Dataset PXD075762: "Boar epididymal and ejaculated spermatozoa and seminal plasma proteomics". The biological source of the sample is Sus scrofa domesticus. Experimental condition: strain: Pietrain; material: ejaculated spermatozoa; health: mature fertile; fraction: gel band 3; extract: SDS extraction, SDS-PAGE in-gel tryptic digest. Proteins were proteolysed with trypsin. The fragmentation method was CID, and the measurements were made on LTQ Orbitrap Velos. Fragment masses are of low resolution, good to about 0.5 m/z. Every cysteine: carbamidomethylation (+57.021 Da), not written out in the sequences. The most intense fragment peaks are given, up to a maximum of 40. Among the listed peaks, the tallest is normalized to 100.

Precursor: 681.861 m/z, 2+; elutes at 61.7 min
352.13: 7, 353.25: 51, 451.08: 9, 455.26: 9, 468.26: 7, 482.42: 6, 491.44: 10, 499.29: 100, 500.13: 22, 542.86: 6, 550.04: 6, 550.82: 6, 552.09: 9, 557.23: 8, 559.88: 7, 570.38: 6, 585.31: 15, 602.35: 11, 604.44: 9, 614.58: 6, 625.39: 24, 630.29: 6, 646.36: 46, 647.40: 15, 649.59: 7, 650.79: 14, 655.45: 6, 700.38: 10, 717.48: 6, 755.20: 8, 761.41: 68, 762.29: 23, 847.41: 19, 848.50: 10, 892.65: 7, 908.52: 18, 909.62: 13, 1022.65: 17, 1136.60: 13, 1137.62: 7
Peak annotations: 499.29 is y4, 646.36 is y5 +F, 761.41 is y6 +D, 908.52 is y7 +F, 1022.65 is y8 +N, 1136.60 is y9 +N, 625.39 is y10(2+) +L, 455.26 is b4, 602.35 is b5 +F, 717.48 is b6 +D, 482.42 is y4-17, 559.88 is y9-18(2+), 585.31 is b5-17, 700.38 is b6-17, 847.41 is b7-17, 500.13 is y4 iso1, 647.40 is y5 iso1, 762.29 is y6 iso1, 848.50 is b7-17 iso1, 1137.62 is y9 iso1
Best match: ILNNFDFPVQR
Assignment confidence: high
Runners-up: none in contention
Mods: none
Chemical formula: C63H95N17O17
Calculated mass: 1361.7092 Da
Explained intensity: 69%
Bond coverage: 7 of 10
Precursor neutral mass: 1361.707 Da